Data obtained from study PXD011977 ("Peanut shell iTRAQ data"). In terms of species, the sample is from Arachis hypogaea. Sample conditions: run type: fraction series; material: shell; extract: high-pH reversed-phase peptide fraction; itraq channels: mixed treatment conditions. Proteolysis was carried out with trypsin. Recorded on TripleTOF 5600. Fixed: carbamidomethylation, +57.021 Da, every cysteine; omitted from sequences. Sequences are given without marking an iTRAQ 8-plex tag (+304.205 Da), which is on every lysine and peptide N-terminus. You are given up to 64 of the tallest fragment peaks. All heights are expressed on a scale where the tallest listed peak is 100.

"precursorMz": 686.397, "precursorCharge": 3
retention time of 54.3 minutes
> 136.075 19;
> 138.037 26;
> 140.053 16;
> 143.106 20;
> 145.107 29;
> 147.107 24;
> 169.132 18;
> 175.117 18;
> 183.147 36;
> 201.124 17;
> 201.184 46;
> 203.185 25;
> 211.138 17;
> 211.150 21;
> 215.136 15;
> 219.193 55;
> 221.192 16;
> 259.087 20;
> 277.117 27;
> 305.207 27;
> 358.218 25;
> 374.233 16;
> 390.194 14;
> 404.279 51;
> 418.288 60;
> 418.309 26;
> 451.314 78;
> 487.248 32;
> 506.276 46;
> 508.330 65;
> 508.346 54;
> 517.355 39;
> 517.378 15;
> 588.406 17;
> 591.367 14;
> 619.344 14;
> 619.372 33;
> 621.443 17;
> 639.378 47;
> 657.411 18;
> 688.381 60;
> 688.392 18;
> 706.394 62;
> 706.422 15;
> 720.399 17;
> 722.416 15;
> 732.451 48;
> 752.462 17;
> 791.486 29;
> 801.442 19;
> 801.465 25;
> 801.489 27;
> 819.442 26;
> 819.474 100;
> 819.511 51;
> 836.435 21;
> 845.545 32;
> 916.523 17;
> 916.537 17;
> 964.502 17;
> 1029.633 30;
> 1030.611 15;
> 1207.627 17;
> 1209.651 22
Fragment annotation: {"451.314": "y1", "506.276": "y6-NH3^2+", "508.346": "y2", "591.367": "a3", "619.372": "b3", "639.378": "y3", "688.392": "b4-H2O", "706.394": "b4", "752.462": "y4", "791.486": "a5", "801.489": "b5-H2O", "819.474": "b5", "916.537": "b6", "1029.633": "b7"}
Best candidate: SNLSLPLFELMGK (confidence 99%)
Formula: C80[13C]14H157N21[15N]2O25S
Explained intensity: 30%
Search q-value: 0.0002
Source protein: NEDD8-activating enzyme E1 catalytic subunit (Ahy_B04g069408, A0A444ZCH9)
Measured neutral mass: 2056.169 Da
Order not shown by the fragments: S1-L3, F8-E9